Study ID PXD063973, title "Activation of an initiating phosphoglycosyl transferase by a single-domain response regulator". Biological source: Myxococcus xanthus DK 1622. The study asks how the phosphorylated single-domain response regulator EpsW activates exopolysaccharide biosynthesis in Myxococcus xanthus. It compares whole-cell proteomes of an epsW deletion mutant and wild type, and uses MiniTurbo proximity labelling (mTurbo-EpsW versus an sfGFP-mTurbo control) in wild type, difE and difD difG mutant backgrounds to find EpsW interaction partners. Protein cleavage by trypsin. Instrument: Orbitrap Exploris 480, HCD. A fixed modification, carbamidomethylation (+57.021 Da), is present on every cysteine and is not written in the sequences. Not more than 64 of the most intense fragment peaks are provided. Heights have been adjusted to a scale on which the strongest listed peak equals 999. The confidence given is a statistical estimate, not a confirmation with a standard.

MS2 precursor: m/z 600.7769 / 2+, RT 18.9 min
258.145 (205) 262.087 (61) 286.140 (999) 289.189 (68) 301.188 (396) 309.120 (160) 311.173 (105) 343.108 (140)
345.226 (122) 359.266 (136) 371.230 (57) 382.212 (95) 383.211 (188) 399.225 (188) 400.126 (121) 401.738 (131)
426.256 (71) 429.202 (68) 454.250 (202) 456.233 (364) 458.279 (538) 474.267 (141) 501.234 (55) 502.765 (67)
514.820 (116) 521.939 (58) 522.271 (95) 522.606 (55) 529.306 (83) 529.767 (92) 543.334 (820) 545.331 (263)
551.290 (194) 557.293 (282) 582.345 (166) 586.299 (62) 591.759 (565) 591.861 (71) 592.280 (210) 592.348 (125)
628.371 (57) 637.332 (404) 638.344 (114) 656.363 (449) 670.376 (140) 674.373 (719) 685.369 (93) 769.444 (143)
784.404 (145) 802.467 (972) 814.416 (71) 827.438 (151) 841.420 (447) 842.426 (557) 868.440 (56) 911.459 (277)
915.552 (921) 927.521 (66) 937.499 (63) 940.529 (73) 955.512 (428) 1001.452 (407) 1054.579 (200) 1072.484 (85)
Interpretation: QACGFYEVAR
Estimated probability: 0.90
PTMs: only the fixed ones | Chemical formula: C52H77N15O16S | Calculated mass: 1199.5393 Da | Mass error: -0.1 ppm | Explained intensity: 14% | From protein: Uncharacterized protein (MXAN_3701, Q1D636) | Position in protein: 220-229
Assignments:
m/z 841.420: y7
m/z 1001.452: y8
m/z 637.332: y5
m/z 784.404: y6
m/z 474.267: y4
m/z 343.108: b3-NH3
m/z 345.226: y3
m/z 400.126: b4-NH3
m/z 1072.484: y9
m/z 501.234: y8++